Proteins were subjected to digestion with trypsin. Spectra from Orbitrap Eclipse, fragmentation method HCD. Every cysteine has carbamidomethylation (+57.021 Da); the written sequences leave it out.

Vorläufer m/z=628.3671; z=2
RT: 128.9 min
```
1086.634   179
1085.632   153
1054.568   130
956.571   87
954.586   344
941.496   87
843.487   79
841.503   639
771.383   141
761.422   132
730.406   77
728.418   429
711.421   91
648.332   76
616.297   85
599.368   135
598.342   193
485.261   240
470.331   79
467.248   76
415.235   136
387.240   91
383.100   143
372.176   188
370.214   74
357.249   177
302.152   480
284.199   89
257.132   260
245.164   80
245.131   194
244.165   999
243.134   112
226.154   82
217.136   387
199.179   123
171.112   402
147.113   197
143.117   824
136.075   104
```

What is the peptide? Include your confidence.
GIMLLEELLPK (prob. 0.99)

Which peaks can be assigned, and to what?
ion	m/z
a2+	143.117
y1+	147.113
b2+	171.112
internal-IM-CO	217.136
y2-H2O+	226.154
internal-LE	243.134
y2+	244.165
internal-IM	245.131
b3+	302.152
y3+	357.249
internal-LEE	372.176
a4+	387.240
b4+	415.235
y4+	470.331
internal-LLEE	485.261
y6+	728.418
y7+	841.503
y8+	954.586
y9+	1085.632
y9+ M+1	1086.634

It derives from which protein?
Mitochondrial fission 1 protein (H671_4g11937, A0A061I7Q0), residues 54 to 64 (not unique: other genes encoding it, 2).